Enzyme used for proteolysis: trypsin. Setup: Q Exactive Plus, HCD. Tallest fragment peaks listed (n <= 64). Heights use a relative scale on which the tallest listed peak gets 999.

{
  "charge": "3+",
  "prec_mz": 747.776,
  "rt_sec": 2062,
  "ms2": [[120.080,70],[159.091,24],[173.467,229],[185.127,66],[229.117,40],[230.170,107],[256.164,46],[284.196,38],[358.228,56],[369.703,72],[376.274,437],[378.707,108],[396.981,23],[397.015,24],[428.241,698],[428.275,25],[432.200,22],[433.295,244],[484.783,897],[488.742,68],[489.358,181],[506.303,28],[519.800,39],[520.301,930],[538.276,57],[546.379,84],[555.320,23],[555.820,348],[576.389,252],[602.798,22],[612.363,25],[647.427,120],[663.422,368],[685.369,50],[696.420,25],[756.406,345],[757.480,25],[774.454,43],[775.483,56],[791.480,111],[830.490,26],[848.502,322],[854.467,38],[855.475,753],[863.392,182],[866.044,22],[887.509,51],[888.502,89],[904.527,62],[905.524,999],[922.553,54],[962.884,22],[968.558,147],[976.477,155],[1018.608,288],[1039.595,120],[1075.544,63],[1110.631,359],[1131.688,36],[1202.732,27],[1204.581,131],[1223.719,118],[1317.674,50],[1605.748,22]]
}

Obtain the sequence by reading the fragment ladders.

Precursor: m/z 747.776; charge: 3+; neutral mass: 2240.306 Da.

Reading from the C-terminal end, the y series starts at water plus a proton (19.018):
y1 376.274: +357.256 = K(+229.16)
y2 489.358: +113.084 = L/I
y3 576.389: +87.031 = S
y4 663.422: +87.033 = S
y5 791.480: +128.058 = Q
y6 848.502: +57.022 = G
y7 905.524: +57.022 = G
y8 1018.608: +113.084 = L/I
y9 1131.688: +113.080 = L/I
y10 1202.732: +71.044 = A
The gap from the last y ion to the whole peptide (MH+) is 1038.58, which corresponds to residues left unassigned

The b series is read from the N-terminus and starts from a proton (1.007):
b1 358.228: +357.221 = Q with the terminal +229.16
b ion 685.369: +327.141 = residues left unassigned
b ion 756.406: +71.037 = A
b ion 855.475: +99.069 = V
b ion 968.558: +113.083 = L/I
b ion 1039.595: +71.037 = A
b ion 1110.631: +71.036 = A
b ion 1223.719: +113.088 = L/I

Sequence with mass gaps: (tmt)-Q[327.141 Da]AVLAALLGGQSSLK(tmt). L = Leu or Ile.

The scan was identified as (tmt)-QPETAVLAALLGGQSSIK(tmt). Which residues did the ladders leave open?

The gap of 327.141 is PET, calculated 327.143.
Its calculated mass is 2240.315 Da, and the precursor gives 2240.306.

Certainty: 0.99
Annotation: internal LA 185.127 | tag ion 230.170 | internal LAA 256.164 | internal AVL 284.196 | b1 358.228 | y1 376.274 | y2 489.358 | y3 576.389 | y4 663.422 | b4 685.369 | b5 756.406 | y5-17 774.454 | y5 791.480 | y6-18 830.490 | y6 848.502 | b6 855.475 | y7-18 887.509 | y7-17 888.502 | y7 905.524 | b7 968.558 | y8 1018.608 | b8 1039.595 | b9 1110.631 | y9 1131.688 | y10 1202.732 | b10 1223.719